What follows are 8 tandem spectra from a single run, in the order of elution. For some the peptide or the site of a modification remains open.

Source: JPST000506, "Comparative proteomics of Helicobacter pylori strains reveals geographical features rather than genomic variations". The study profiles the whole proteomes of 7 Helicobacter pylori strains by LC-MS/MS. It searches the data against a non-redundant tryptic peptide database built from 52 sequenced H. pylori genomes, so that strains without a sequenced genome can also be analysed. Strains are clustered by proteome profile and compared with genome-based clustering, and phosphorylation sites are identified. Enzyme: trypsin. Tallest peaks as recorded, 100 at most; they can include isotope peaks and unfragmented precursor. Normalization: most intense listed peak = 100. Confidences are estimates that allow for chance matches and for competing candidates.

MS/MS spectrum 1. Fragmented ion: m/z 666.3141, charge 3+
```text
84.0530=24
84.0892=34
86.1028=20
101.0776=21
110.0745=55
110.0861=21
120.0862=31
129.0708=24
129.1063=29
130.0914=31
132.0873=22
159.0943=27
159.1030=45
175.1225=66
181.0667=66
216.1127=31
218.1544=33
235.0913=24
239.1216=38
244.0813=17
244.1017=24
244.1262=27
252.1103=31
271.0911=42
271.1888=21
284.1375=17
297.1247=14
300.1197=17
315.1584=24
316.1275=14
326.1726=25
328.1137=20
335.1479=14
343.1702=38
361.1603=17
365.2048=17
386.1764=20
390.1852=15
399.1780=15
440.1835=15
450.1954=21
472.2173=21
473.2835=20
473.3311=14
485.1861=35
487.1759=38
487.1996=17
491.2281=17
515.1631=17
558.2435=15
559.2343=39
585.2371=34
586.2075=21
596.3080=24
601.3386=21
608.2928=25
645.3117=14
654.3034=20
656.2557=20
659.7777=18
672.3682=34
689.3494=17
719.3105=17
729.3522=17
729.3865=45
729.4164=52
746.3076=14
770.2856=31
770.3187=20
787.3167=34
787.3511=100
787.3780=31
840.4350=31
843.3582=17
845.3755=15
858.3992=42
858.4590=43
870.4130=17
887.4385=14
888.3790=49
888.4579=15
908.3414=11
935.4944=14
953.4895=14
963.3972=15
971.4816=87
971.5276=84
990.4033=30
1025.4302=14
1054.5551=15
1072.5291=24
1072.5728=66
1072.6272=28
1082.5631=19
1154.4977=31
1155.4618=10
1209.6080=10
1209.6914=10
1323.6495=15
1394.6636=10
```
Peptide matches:
1) RADESLDTHEYQSVFAK as its M+1 isotope 0.95
Theoretical neutral mass: 1994.9334 Da
Labelled peaks: 130.0914 y_1-NH3+, 218.1544 y_2+, 315.1584 int QSV, 343.1702 b_3+, 365.2048 y_3+, 472.2173 b_4+, 559.2343 b_5+, 596.3080 y_10-H2O++, 654.3034 b_6-H2O+, 770.3187 b_7-NH3+, 787.3511 b_7+, 870.4130 b_8-H2O+, 888.3790 b_8+, 953.4895 y_8-H2O+, 971.4816 y_8+, 1025.4302 b_9+, 1154.4977 b_10+, 1209.6080 y_10+
Likely co-fragmented peptide: QC[+57.0215]GWAANHTLEGAQNLAR (3+), giving 473.2835 y_4+, 601.3386 y_5+, 672.3682 y_6+, 729.3865 y_7+, 971.5276 y_9+, 1072.5728 y_10+, 1323.6495 y_12+

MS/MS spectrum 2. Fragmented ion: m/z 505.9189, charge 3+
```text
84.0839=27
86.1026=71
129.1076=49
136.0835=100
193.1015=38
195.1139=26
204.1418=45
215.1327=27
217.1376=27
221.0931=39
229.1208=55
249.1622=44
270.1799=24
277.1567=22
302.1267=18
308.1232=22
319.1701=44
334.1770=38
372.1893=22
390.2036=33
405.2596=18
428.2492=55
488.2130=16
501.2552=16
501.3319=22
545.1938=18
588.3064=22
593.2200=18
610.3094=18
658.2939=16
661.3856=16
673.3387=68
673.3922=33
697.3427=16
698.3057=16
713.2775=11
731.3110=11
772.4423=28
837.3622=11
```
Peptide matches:
1) IYGVIDASSGYAN[+0.9840]GK 0.90
Theoretical neutral mass: 1514.7253 Da
Labelled peaks: 84.0839 K-NH3 immonium, 129.1076 y_1-H2O+, 204.1418 y_2+, 249.1622 a_2+, 277.1567 b_2+, 302.1267 y_3-NH3+, 319.1701 y_3+, 334.1770 b_3+, 372.1893 y_4-H2O+, 390.2036 y_4+, 610.3094 y_6+, 661.3856 b_6+, 697.3427 y_7+, 837.3622 y_9-H2O+

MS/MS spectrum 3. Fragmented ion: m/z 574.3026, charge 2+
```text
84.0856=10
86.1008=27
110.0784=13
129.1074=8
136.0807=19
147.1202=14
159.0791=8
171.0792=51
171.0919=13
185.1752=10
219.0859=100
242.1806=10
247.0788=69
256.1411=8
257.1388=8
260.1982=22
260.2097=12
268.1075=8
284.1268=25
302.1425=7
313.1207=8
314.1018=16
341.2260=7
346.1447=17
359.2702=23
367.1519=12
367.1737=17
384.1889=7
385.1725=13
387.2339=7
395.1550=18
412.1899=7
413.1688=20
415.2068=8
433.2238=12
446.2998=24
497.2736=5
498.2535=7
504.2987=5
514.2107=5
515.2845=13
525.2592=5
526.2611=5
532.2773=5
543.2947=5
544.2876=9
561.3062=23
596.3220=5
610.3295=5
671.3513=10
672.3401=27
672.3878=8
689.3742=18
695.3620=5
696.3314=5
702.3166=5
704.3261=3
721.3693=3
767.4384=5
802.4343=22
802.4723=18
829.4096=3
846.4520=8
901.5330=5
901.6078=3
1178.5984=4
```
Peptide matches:
1) DMVLQN[+0.9840]SVIK 0.95
Theoretical neutral mass: 1146.5955 Da
Labelled peaks: 219.0859 a_2+, 247.0788 b_2+, 260.1982 y_2+, 341.2260 int VLQ, 346.1447 b_3+, 359.2702 y_3+, 446.2998 y_4+, 544.2876 y_5-NH3+, 672.3401 y_6-NH3+, 689.3742 y_6+, 702.3166 b_6+, 802.4723 y_7+, 901.5330 y_8+

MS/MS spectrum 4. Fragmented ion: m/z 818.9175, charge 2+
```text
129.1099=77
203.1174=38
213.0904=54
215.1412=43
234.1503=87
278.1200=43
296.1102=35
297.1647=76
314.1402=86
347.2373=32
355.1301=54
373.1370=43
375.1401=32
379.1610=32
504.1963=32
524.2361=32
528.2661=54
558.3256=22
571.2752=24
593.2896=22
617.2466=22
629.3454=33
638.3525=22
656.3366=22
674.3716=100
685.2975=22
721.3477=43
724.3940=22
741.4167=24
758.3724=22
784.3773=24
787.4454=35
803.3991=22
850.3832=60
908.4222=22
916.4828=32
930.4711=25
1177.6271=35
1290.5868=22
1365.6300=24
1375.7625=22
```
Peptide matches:
1) KTETTLIEQN[+0.9840]MLSK 0.85
2) KTETTLIEQ[+0.9840]NMLSK 0.10
The fragments leave the site open.
Theoretical neutral mass: 1635.8389 Da
Labelled peaks (top candidate): 234.1503 y_2+, 347.2373 y_3+, 373.1370 int EQN[+0.9840], 571.2752 b_10-H2O++, 593.2896 y_5+, 656.3366 b_6-H2O+, 674.3716 b_6+, 721.3477 y_6+, 787.4454 b_7+, 850.3832 y_7+, 916.4828 b_8+, 1177.6271 y_10+, 1290.5868 b_11+

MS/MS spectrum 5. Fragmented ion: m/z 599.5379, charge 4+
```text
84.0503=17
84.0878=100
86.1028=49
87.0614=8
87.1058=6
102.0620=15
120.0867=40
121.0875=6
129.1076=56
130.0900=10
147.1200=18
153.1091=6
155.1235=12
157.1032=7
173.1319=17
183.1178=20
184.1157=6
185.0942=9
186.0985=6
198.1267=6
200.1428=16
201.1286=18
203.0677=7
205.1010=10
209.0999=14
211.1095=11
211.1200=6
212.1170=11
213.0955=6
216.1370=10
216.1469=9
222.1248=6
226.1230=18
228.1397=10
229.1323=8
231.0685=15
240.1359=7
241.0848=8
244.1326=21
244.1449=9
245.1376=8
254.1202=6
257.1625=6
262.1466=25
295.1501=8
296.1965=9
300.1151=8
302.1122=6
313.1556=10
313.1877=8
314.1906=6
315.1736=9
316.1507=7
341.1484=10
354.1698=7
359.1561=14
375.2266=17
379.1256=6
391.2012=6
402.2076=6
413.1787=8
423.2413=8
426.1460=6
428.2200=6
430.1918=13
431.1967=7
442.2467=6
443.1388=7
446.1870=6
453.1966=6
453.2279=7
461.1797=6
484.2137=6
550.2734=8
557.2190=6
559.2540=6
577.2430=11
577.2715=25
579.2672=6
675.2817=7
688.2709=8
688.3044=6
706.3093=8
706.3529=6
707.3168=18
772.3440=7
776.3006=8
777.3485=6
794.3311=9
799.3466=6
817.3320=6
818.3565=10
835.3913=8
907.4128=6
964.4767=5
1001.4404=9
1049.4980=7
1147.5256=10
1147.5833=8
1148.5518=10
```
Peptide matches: no confident match

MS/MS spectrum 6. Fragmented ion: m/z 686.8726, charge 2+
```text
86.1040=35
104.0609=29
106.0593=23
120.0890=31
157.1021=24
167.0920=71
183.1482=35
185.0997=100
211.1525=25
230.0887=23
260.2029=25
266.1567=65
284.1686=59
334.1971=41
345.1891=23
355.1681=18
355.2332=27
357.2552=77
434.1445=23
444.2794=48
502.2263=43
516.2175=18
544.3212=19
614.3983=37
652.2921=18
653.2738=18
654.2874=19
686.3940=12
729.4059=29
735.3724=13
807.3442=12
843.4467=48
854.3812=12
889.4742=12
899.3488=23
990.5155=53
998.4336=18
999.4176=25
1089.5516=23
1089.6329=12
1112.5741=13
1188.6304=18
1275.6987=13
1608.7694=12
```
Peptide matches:
1) PSVVFNDGLSPIK 0.99
Theoretical neutral mass: 1371.7398 Da
Labelled peaks: 157.1021 a_2+, 185.0997 b_2+, 260.2029 y_2+, 266.1567 b_3-H2O+, 284.1686 b_3+, 357.2552 y_3+, 444.2794 y_4+, 614.3983 y_6+, 729.4059 y_7+, 843.4467 y_8+, 990.5155 y_9+, 1089.6329 y_10+, 1188.6304 y_11+, 1275.6987 y_12+

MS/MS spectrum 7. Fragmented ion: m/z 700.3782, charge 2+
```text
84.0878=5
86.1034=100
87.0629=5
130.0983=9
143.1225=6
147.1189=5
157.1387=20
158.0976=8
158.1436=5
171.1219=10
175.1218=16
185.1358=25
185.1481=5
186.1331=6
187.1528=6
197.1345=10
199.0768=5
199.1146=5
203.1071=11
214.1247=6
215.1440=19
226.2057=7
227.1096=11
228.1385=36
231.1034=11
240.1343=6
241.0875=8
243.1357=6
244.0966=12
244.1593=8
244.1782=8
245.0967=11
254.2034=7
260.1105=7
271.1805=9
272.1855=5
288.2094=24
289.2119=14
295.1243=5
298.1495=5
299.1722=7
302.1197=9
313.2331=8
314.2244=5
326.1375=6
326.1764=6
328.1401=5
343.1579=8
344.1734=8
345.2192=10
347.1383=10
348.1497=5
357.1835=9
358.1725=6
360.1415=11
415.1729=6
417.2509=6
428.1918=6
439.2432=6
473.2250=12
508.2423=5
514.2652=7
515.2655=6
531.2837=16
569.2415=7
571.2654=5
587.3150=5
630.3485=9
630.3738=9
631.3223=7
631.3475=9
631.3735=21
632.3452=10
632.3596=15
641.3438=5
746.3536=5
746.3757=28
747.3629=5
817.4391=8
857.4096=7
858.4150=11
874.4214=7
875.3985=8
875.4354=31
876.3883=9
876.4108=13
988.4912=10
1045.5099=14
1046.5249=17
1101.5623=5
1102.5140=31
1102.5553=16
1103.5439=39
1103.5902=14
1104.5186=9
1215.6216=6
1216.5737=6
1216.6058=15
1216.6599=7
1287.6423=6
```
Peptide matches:
1) IALGGLEDVN[+0.9840]ELR 0.60
Labelled peaks: 157.1387 a_2+, 158.0976 y_1-NH3+, 158.1436 a_2+ M+1, 175.1218 y_1+, 185.1358 b_2+, 228.1385 int LGG, 271.1805 y_2-NH3+, 288.2094 y_2+, 299.1722 int ALGG, 357.1835 int GGLE, 417.2509 y_3+, 514.2652 y_4-H2O+, 631.3475 y_5+, 746.3757 y_6+, 857.4096 y_7-H2O+, 858.4150 y_7-NH3+, 875.3985 y_7+, 876.3883 y_7+ M+1, 988.4912 y_8+, 1045.5099 y_9+, 1046.5249 y_9+ M+1, 1102.5553 y_10+, 1215.6216 y_11+

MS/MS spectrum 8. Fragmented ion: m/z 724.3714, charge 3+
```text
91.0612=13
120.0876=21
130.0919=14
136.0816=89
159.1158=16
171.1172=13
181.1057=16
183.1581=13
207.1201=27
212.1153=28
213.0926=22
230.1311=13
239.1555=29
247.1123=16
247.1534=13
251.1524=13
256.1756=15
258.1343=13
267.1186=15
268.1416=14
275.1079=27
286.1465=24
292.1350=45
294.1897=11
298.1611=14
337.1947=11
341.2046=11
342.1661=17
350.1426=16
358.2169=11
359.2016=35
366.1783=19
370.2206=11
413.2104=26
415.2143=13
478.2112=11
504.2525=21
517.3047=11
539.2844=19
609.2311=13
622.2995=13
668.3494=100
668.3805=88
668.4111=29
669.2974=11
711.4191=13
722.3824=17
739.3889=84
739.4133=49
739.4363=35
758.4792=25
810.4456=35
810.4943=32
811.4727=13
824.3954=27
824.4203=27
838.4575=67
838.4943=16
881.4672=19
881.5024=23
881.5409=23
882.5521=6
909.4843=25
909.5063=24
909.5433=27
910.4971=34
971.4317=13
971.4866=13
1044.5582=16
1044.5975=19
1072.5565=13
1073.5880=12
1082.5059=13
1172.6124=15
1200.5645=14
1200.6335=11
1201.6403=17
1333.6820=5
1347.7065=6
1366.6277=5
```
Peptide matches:
1) VRPLSDAVAYQFVGEYQTK 0.99
Theoretical neutral mass: 2170.1059 Da
Peptide ends: one end was not made by the enzyme
Labelled peaks: 130.0919 y_1-NH3+, 239.1555 b_2-NH3+, 256.1756 b_2+, 358.2169 y_3-H2O+, 359.2016 y_3-NH3+, 370.2206 b_7++, 413.2104 int PLSD, 539.2844 y_4+, 668.3494 y_5+, 668.3805 b_6+, 711.4191 a_7+, 722.3824 b_7-NH3+, 739.4133 b_7+, 810.4943 a_8+, 824.4203 y_7+, 838.4943 b_8+, 909.5063 b_9+, 971.4866 y_8+, 1044.5975 a_10+, 1072.5565 b_10+, 1082.5059 y_9-NH3+, 1200.6335 b_11+, 1333.6820 y_11+, 1347.7065 b_12+